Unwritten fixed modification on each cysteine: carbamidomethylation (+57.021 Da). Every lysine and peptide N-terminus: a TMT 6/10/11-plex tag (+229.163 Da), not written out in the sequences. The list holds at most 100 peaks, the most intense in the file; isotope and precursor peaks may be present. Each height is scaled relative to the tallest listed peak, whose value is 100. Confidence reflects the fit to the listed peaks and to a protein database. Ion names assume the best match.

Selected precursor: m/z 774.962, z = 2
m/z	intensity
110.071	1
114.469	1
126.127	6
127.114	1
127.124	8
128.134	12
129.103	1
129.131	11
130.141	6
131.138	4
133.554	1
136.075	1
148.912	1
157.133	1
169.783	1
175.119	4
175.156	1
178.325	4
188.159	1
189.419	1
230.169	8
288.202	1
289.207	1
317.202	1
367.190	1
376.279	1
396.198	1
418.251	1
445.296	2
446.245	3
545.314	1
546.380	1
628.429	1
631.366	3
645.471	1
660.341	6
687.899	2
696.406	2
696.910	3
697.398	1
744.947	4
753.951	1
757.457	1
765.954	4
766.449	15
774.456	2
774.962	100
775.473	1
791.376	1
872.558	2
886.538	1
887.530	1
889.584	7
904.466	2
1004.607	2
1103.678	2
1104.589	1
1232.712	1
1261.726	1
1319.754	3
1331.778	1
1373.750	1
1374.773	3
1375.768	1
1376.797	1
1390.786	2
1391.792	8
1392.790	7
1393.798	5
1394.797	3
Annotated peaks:
* 175.119 = y1
* 288.202 = y2
* 889.584 = y5
* 445.296 = y5++
* 1004.607 = y6
* 1103.678 = y7
* 1232.712 = y8
* 317.202 = b1
* 446.245 = b2
* 545.314 = b3
* 660.341 = b4
* 791.376 = b5
* 904.466 = b6
* 1261.726 = b7
* 631.366 = b7++
* 687.899 = b8++
* 628.429 = y3-NH3
* 872.558 = y5-NH3
* 289.207 = a1
* 418.251 = a2
* 765.954 = prec-H2O++
* 766.449 = prec-NH3++
* 774.962 = prec++
* 230.169 = tag ion
* 126.127 = tag reporter
* 127.124 = tag reporter
* 128.134 = tag reporter
* 129.131 = tag reporter
* 130.141 = tag reporter
* 131.138 = tag reporter
Assignment: SEVDMLKIR
Certainty: 99%
Alternatives: none in contention
Mods: only the fixed ones; Bonds covered: 8 of 8; Stretches of unproven order: none

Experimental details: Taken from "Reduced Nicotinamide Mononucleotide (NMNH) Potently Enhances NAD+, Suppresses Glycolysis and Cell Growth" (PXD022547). In terms of species, the sample is from Homo sapiens. Sample conditions: material: cultured cells. Digestion enzyme: trypsin. Mass spectrometer: Orbitrap Fusion Lumos. Fragmentation method: HCD.